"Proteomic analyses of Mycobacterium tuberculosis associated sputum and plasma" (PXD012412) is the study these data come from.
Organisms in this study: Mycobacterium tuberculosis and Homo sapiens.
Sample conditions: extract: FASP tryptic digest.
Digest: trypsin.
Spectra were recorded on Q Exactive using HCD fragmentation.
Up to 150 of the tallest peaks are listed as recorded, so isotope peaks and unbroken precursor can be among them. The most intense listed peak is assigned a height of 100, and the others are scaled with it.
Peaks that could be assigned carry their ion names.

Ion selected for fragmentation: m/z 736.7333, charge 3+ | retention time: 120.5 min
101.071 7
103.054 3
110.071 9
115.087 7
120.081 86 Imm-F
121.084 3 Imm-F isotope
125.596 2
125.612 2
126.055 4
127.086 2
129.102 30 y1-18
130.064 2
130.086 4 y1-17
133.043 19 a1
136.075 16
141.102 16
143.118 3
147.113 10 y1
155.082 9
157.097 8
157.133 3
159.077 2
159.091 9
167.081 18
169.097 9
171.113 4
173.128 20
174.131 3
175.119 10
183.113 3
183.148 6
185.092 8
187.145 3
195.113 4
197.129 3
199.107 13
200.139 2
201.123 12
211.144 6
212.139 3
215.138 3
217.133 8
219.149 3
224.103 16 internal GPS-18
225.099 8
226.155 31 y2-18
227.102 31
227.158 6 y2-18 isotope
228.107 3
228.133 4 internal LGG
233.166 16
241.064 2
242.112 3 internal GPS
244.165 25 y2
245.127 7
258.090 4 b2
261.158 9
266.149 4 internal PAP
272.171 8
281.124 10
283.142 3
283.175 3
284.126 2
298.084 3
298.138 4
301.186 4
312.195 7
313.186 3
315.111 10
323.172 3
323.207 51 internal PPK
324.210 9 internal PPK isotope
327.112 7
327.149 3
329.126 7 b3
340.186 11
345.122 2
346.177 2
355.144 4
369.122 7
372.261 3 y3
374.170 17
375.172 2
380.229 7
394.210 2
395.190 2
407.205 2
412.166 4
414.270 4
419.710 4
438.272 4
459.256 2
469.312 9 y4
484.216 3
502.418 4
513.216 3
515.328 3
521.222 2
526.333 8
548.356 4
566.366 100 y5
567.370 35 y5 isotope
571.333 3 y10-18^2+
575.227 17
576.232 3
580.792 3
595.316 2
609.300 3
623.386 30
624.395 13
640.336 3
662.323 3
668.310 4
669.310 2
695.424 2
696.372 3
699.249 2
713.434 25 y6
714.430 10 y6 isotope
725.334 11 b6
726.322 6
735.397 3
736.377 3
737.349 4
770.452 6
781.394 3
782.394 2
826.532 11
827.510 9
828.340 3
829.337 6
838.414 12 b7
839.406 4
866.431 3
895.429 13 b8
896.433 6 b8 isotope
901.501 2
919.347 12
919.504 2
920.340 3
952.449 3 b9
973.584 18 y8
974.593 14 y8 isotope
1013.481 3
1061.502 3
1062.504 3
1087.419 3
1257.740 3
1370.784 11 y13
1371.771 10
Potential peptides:
1. C(+57.02)PAPE(+57.02)LLGGPSVFLFPPKPK (weak, 45%)
2. (+57.02)-C(+57.02)PAPELLGGPSVFLFPPKPK (very weak, 25%)
The fragments leave the site open.
Precursor neutral mass: 2207.178 Da